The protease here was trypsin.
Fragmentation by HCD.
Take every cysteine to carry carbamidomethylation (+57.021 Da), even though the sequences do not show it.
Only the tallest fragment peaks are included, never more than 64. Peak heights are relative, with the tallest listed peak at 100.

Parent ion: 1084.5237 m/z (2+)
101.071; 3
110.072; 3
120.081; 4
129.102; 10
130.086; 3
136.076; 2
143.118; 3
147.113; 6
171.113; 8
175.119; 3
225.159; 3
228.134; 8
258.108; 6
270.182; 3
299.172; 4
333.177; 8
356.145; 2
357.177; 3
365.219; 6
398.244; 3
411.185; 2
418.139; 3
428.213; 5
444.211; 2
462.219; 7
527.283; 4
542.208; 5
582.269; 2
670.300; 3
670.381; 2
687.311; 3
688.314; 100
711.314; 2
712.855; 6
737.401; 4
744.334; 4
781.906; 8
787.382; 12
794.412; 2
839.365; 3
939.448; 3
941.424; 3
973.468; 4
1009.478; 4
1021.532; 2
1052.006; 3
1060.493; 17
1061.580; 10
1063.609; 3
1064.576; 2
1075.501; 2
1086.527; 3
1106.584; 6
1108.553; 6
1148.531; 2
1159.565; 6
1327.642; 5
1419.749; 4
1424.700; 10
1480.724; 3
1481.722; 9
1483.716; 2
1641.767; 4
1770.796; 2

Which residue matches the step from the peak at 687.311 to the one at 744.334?
Gap 57.023: glycine (G), residue mass 57.021.

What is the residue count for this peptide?
Its length is 20 residues.

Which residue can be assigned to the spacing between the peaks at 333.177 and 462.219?
That is a gap of 129.042, so it matches glutamate (E) (residue mass 129.043).

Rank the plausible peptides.
VAVQECGPPAVSWVPEEGEK
Match confidence: almost certain
Also possible: none

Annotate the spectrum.
688.314: y6, 1060.493: y9, 787.382: y7, 1424.700: y13, 129.102: y1-H2O, 1481.722: y14, 171.113: b2, 228.134: internal VQ, 333.177: y3, 462.219: y4, 365.219: internal PPAV, 712.855: y13²⁺, 1159.565: y10, 258.108: internal QE, 1108.553: b11, 147.113: y1, 542.208: internal PEEGE, 1327.642: y12, 428.213: internal AVQE, 1009.478: b10, 527.283: b5, 1641.767: y15, 744.334: b7, 973.468: y8, 299.172: internal AVQ, 1480.724: b14, 270.182: b3, 143.118: a2, 357.177: internal VQE, 687.311: b6, 101.071: Imm-Q, 941.424: y17-NH3²⁺, 418.139: internal QEC, 130.086: y1-NH3, 398.244: b4, 444.211: y4-H2O, 1770.796: y16, 356.145: internal PEE

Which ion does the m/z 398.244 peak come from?
The peak at m/z 398.244 belongs to b4, i.e. the first 4 residues (VAVQ), charge 1+.

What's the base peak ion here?
m/z 688.314 is labelled y6, which refers to the last 6 residues (PEEGEK), charge 1+.

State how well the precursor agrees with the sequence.
From the calculated m/z, 1084.5201, an error of +3.4 ppm follows.

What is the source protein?
Sodium- and chloride-dependent betaine transporter (SLC6A12, P48065), residues 5 to 24.